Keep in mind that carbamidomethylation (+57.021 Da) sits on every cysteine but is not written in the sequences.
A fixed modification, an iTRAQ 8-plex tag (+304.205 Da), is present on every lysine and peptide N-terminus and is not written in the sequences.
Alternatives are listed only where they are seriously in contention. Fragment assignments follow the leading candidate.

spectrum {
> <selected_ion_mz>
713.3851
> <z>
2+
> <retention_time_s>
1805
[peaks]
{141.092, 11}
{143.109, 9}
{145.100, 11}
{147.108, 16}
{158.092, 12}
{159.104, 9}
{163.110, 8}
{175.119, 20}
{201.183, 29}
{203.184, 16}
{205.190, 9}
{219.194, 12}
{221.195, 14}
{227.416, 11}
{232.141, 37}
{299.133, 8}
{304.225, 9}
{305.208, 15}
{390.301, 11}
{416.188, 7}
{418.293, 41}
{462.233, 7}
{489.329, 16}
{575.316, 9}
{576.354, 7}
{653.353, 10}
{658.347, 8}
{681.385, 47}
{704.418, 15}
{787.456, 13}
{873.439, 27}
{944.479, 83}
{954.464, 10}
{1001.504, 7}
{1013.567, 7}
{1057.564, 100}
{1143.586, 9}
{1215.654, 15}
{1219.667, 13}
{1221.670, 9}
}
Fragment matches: 175.119 = y1 +R | 232.141 = y2 +G | 462.233 = y4 +TE | 575.316 = y5 +I | 418.293 = b1 +I | 489.329 = b2 +A | 576.354 = b3 +S | 704.418 = b4 +Q | 158.092 = y1-NH3 | 658.347 = y6-CH4SO | 873.439 = y8-CH4SO | 944.479 = y9-CH4SO | 787.456 = b5-CH4SO | 390.301 = a1 | 681.385 = p-CH4SO 2+
Plausible peptides:
1. IASQM[Oxidation]ITEGR | 0.99
PTMs: oxidation on M5; Molecular formula: C52[13C]7H104N17[15N]O20S; Calculated mass: 1424.7600 Da; Intensity explained: 49%; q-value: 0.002

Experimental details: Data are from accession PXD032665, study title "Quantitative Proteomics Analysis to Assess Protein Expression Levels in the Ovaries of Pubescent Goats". The analysed material came from Capra hircus. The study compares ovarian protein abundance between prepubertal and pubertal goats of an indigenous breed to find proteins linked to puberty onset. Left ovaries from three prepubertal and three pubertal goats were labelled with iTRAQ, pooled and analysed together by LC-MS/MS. Experimental condition: strain: Anhui white goat; material: ovary; itraq mix: prepubertal and pubertal ovaries. The digesting enzyme was trypsin. Instrument for these spectra: Q Exactive HF.